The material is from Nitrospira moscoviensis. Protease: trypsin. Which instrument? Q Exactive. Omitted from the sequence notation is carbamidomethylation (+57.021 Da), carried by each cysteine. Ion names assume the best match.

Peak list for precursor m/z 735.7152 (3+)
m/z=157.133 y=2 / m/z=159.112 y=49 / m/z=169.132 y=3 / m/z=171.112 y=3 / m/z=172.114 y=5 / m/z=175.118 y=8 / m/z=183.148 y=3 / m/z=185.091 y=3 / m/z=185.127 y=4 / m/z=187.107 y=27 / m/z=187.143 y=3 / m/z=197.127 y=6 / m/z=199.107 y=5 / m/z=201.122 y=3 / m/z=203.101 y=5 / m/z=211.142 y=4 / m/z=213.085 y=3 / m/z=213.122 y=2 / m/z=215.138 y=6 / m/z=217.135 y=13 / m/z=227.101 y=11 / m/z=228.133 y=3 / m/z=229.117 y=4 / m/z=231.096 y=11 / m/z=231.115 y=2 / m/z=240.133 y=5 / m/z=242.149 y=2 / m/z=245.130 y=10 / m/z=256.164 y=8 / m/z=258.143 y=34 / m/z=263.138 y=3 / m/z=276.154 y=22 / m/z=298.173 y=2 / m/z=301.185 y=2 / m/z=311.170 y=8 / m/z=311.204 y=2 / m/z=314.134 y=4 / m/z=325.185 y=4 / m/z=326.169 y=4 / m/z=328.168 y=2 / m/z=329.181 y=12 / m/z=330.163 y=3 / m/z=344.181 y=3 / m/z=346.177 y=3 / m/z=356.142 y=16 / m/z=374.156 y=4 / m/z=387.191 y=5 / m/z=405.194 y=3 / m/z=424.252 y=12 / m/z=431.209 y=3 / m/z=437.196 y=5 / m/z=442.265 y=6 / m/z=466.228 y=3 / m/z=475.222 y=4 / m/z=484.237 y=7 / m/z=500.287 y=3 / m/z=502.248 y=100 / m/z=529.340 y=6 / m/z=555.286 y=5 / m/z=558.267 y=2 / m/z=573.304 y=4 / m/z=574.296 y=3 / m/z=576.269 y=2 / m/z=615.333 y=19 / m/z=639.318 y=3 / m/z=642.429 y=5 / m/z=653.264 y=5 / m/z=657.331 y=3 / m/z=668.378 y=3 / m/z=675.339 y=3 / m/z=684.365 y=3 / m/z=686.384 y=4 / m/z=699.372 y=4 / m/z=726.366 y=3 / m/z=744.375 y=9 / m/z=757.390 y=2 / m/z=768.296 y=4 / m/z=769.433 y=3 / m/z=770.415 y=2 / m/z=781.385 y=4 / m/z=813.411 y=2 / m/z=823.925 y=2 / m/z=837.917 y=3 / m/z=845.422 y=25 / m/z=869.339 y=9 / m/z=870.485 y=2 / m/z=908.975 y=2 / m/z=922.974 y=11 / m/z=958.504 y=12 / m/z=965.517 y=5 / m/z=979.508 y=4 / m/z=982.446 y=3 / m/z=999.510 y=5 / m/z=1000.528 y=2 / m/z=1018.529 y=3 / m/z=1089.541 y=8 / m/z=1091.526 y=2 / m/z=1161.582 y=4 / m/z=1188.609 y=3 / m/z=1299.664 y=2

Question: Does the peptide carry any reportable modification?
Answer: No, none to report.

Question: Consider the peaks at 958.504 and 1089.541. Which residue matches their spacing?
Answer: Gap: 131.037 | Match: methionine (M) | Residue mass: 131.040

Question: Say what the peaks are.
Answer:
- 502.248: y4
- 159.112: a2
- 258.143: b3
- 187.107: b2
- 845.422: y7
- 276.154: y2
- 615.333: y5
- 356.142: int(PEE)
- 217.135: int(LM-CO)
- 424.252: b5-H2O
- 329.181: b4
- 958.504: y8
- 231.096: int(TE)
- 227.101: int(PE)
- 245.130: int(LM)
- 744.375: y6
- 311.170: b4-H2O
- 1089.541: y9
- 256.164: int(AAL)
- 484.237: y4-H2O
- 197.127: int(LT-H2O)
- 442.265: b5
- 215.138: int(LT)
- 203.101: y3^2
- 999.510: b10-H2O
- 240.133: b3-H2O
- 199.107: int(PE-CO)
- 573.304: b6
- 326.169: int(ITE-H2O)
- 229.117: int(EV)
- 686.384: b7
- 211.142: int(IP)
- 185.127: int(AL)
- 475.222: int(MITE)
- 187.143: int(LT-CO)
- 344.181: int(ITE)
- 431.209: int(TTEV)
- 668.378: b7-H2O
- 405.194: y3
- 726.366: y6-H2O
- 346.177: int(MLT)
- 1188.609: y10
- 183.148: int(IP-CO)
- 171.112: int(VA)
- 330.163: int(TEV)
- 201.122: int(EV-CO)
- 213.085: int(TE-H2O)
- 157.133: int(AL-CO)
- 301.185: a4
- 231.115: int(VM)
- 328.168: int(MLT-H2O)
- 242.149: int(VAA)

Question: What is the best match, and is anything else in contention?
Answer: SVAALMLTTEVMITEIPEEK
Conf.: high
Alternatives: none close

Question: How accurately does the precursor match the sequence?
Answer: The mass error is -3.7 ppm, as the calculated m/z is 735.7179.

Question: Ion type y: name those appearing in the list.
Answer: y2, y3, y4, y5, y6, y7, y8, y9 and y10.

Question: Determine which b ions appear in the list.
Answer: b2, b3, b4, b5, b6 and b7.